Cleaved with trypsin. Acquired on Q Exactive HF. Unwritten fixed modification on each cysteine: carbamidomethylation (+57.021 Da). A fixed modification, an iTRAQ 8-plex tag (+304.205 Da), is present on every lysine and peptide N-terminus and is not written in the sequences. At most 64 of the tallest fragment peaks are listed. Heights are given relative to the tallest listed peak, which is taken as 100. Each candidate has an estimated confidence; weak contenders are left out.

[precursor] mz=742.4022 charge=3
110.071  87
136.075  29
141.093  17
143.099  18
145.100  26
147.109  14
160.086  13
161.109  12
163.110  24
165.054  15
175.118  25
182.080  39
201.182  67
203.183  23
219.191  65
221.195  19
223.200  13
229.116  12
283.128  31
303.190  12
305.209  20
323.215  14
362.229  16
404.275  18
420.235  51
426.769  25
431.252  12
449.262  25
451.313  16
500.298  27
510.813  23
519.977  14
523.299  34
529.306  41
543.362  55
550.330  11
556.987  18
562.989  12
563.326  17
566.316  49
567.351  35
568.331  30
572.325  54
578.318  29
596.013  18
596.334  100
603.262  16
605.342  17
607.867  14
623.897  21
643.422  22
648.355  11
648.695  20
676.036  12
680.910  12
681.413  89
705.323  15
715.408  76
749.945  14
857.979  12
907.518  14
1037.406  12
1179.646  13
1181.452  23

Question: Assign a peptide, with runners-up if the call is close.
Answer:
1. DKPALLDHSEVETY | very strong, 99%

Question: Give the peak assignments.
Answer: immonium H at 110.071; immonium Y at 136.075; y1 at 182.080; y2 at 283.128; intact tag at 305.209; b1 at 420.235; b2^2 at 426.769; b4^2 at 510.813; b5^2 at 567.351; b6^2 at 623.897; b7^2 at 681.413; b8^2 at 749.945; b10^2 at 857.979; b11^2 at 907.518

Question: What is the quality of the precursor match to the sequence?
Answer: The computed m/z is 742.4018; the error is therefore +0.5 ppm.

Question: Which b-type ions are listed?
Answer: b1, b2, b4, b5, b6, b7, b8, b10 and b11.